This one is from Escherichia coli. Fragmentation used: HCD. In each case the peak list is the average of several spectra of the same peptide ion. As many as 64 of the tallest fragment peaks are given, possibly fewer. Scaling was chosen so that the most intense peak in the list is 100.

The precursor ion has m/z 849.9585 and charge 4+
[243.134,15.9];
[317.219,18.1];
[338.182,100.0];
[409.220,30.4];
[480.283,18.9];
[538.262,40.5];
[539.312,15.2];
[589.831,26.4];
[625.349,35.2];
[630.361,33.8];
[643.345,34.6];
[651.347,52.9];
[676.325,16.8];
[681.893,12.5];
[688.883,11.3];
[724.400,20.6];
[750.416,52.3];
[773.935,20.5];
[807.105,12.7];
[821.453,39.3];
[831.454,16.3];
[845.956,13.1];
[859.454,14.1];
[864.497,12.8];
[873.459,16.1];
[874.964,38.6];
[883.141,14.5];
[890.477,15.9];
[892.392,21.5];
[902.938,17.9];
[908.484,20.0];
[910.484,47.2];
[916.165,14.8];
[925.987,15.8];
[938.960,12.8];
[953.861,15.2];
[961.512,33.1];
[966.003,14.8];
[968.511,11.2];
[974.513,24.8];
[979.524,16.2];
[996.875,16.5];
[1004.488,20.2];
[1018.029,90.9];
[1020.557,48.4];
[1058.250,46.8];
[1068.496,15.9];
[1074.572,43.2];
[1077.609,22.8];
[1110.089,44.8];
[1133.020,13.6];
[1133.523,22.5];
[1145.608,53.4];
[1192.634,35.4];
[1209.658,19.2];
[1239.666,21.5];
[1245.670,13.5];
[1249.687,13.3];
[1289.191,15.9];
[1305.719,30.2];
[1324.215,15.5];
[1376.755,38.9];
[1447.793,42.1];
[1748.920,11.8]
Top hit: SHLAELVASAKAAISQASDVAALDNVRVEYLGK
Confidence in the match: 0.99
Mods: none
Formula: C148H246N42O49
Intensity explained: 81%
Backbone bonds with an ion: 26 of 32
Taxon: Escherichia coli
Ions assigned:
| m/z | ion |
|---|---|
| 243.134 | internal EL |
| 317.219 | y3 |
| 338.182 | b3 |
| 409.220 | b4 |
| 480.283 | y4 |
| 538.262 | b5 |
| 539.312 | y9++ |
| 589.831 | b12++ |
| 625.349 | b13++ |
| 651.347 | b6 |
| 681.893 | b14++ |
| 688.883 | y12++ |
| 724.400 | y13++ |
| 750.416 | b7 |
| 773.935 | y14++ |
| 821.453 | b8 |
| 831.454 | y15++ |
| 864.497 | y7 |
| 874.964 | y16++ |
| 883.141 | y26+++ |
| 890.477 | b9-H2O |
| 908.484 | b9 |
| 910.484 | y17++ |
| 916.165 | y27+++ |
| 925.987 | b19++ |
| 953.861 | y28+++ |
| 961.512 | b10-H2O |
| 966.003 | y18-NH3++ |
| 974.513 | y18++ |
| 979.524 | b10 |
| 996.875 | y29+++ |
| 1018.029 | y19++ |
| 1020.557 | y30+++ |
| 1058.250 | y31+++ |
| 1074.572 | y20++ |
| 1077.609 | y9 |
| 1110.089 | y21++ |
| 1145.608 | y22++ |
| 1192.634 | y10 |
| 1209.658 | y23++ |
| 1249.687 | b13 |
| 1305.719 | y11 |
| 1324.215 | y26++ |
| 1376.755 | y12 |
| 1447.793 | y13 |
| 1748.920 | y16 |